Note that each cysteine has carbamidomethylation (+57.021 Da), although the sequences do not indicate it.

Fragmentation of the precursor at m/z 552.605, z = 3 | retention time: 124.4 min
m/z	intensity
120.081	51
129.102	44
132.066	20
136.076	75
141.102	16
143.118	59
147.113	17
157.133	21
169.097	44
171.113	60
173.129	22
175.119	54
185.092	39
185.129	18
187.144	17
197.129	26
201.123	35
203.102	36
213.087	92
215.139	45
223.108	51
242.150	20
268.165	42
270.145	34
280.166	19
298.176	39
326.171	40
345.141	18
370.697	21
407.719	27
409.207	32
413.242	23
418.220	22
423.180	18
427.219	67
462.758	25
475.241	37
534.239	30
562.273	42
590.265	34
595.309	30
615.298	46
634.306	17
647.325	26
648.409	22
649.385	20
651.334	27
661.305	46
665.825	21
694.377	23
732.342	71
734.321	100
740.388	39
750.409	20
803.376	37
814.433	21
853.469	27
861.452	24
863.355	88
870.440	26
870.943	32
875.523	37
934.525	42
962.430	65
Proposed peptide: [Delta:H(2)C(2)]-EGITPAVVEGDSYHR [90%]
PTMs: an acetaldehyde adduct on the N-terminus; Calculated mass: 1654.7951 Da; Share of listed intensity explained: 53%; Neutral mass: 1654.793 Da; Residues the ladder does not order: E1-G2, P5-A6, V8-E9, G10-D11, Y13-H14
Fragment annotation: 175.119 = y1, 475.241 = y3, 562.273 = y4, 734.321 = y6, 962.430 = y8, 615.298 = y11++, 665.825 = y12++, 213.087 = b2, 326.171 = b3, 427.219 = b4, 595.309 = b6, 694.377 = b7, 423.180 = y7-H2O++, 409.207 = b4-H2O, 732.342 = b14-H2O++, 185.092 = a2, 298.176 = a3, 141.102 = PA-CO internal, 143.118 = GI-CO internal, 169.097 = PA internal, 171.113 = GI internal, 187.144 = IT-CO internal, 197.129 = IT-H2O internal, 215.139 = IT internal, 268.165 = PAV internal, 270.145 = TPA internal, 136.076 = immonium Y

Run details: The sample: organism: Synechococcus; treatment: cyanophage infection. Protease used: trypsin. Spectra from Q Exactive, fragmentation method HCD.